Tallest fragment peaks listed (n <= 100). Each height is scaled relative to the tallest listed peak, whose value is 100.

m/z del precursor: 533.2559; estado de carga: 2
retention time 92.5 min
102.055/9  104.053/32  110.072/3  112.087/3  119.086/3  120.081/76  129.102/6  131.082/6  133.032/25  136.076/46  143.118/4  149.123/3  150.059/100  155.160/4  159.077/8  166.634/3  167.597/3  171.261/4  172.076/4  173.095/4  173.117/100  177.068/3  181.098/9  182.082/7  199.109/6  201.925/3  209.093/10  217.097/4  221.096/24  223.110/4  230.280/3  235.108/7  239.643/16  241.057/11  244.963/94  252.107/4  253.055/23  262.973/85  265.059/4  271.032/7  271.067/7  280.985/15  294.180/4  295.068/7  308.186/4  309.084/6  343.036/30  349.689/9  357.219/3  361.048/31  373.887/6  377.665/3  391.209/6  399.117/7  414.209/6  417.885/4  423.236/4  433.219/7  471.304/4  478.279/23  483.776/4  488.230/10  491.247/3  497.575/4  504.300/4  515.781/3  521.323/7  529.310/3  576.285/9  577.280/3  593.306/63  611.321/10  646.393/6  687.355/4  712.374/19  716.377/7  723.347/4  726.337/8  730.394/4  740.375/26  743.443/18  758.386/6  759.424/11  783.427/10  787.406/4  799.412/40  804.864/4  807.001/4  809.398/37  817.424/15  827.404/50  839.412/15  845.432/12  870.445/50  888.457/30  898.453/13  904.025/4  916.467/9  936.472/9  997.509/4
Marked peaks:
mz,ion
150.059,y1 +M
221.096,y2 +A
726.337,y6
839.412,y7 +L
936.472,y8 +P
611.321,b5
758.386,b6 +F
845.432,b7 +S
916.467,b8 +A
209.093,b2-18
478.279,b4-18
239.643,b4-18^2
593.306,b5-18
740.375,b6-18
827.404,b7-18
414.209,b7-18^2
898.453,b8-18
102.055,a1
199.109,a2
730.394,a6
817.424,a7
716.377,internal PLRDFS
104.053,immonium M
112.087,immonium R-17
120.081,immonium F
Proposed sequence: EPLRDFSAM 0.99
Modified residues: none; Molecular formula: C46H72N12O15S; Intensity explained: 37%; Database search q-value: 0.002; Protein: Histone RNA hairpin-binding protein (SLBP, Q14493); Organism: Homo sapiens; Precursor neutral mass: 1064.497 Da

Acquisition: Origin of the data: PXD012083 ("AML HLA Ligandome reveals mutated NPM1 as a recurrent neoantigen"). Sampled organism(s): Homo sapiens. Digestion enzyme: none used. MS2 fragmentation method: HCD.